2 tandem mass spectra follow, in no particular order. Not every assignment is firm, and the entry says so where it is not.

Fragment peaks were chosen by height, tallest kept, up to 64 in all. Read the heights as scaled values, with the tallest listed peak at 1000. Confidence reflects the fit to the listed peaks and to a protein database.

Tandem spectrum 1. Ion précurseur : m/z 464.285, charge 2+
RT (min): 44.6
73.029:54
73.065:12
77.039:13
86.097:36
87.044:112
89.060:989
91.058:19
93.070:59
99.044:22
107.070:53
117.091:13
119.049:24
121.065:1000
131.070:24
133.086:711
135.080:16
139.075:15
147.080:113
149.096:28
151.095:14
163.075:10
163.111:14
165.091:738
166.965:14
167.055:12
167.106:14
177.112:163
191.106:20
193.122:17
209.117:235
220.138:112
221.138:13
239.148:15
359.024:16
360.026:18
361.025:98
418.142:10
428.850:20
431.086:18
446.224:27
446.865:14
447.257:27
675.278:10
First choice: none found
Observed mass: 926.555 Da

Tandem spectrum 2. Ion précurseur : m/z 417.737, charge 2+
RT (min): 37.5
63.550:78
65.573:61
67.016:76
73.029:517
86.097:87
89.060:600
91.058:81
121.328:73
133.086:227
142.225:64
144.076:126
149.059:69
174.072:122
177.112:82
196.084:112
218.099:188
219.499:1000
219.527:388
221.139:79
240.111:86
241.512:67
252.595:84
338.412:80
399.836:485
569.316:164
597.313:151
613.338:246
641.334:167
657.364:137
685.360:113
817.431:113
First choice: no confident match
Observed mass: 833.459 Da

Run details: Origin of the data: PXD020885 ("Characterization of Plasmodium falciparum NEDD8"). The sample was sourced from Saccharomyces cerevisiae. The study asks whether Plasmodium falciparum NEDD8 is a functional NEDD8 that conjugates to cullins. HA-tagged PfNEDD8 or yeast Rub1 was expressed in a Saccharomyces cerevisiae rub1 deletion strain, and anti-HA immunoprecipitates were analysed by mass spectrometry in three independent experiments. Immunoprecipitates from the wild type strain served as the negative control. The proteins underwent trypsin digestion. The spectra come from Q Exactive HF, and fragmentation was by HCD.